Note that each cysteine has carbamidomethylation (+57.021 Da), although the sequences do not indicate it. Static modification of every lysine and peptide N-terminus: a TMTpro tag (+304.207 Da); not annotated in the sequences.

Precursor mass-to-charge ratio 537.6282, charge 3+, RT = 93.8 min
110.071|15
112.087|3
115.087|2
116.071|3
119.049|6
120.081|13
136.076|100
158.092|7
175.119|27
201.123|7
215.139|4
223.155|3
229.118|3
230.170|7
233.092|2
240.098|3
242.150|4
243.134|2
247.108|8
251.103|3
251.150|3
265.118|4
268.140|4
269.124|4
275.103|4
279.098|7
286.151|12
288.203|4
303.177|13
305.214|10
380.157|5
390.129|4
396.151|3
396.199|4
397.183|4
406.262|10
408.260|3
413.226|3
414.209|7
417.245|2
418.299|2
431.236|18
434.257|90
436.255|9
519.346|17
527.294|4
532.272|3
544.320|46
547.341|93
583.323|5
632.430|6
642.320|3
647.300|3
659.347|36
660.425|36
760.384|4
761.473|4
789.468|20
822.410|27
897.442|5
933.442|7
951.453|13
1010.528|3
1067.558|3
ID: ELLEYDLQQR
ID confidence: 0.99
Calculated monoisotopic mass: 1609.8636 Da
Mass error: -0.5 ppm
Intensity explained: 82%
Bond coverage: 9 of 9
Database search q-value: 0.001
Order not fixed by the main ion series: none
Marked peaks:
110.071|15 <?>
112.087|3 <immonium R-NH3>
115.087|2 <?>
116.071|3 <?>
119.049|6 <?>
120.081|13 <?>
136.076|100 <immonium Y>
158.092|7 <y1-NH3>
175.119|27 <y1>
201.123|7 <internal DL-CO>
215.139|4 <internal LE-CO>
223.155|3 <?>
229.118|3 <internal DL>
230.170|7 <?>
233.092|2 <?>
240.098|3 <?>
242.150|4 <internal LQ>
243.134|2 <internal LE>
247.108|8 <?>
251.103|3 <internal YD-CO>
251.150|3 <?>
265.118|4 <?>
268.140|4 <?>
269.124|4 <?>
275.103|4 <?>
279.098|7 <internal YD>
286.151|12 <y2-NH3>
288.203|4 <?>
303.177|13 <y2>
305.214|10 <whole tag>
380.157|5 <?>
390.129|4 <?>
396.151|3 <?>
396.199|4 <?>
397.183|4 <?>
406.262|10 <a1>
408.260|3 <?>
413.226|3 <y3-H2O>
414.209|7 <y3-NH3>
417.245|2 <?>
418.299|2 <?>
431.236|18 <y3>
434.257|90 <b1>
436.255|9 <?>
519.346|17 <a2>
527.294|4 <y4-NH3>
532.272|3 <?>
544.320|46 <y4>
547.341|93 <b2>
583.323|5 <?>
632.430|6 <a3>
642.320|3 <y5-NH3>
647.300|3 <?>
659.347|36 <y5>
660.425|36 <b3>
760.384|4 <?>
761.473|4 <a4>
789.468|20 <b4>
822.410|27 <y6>
897.442|5 <?>
933.442|7 <y7-H2O>
951.453|13 <y7>
1010.528|3 <?>
1067.558|3 <b6>
Looks chimeric with: MFYEEHLHLDDEIR, charge 4, m/z 538.52; its peaks: y2 = 288.203; y3 = 417.245; y4 = 532.272; b2 = 583.323; y5 = 647.300; y6 = 760.384; y7 = 897.442; y8 = 1010.528

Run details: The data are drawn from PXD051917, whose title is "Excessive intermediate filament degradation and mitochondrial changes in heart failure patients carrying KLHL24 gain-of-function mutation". The sample comes from Homo sapiens. Protease for the digest: trypsin. Run on Orbitrap Exploris 480, fragmented with HCD.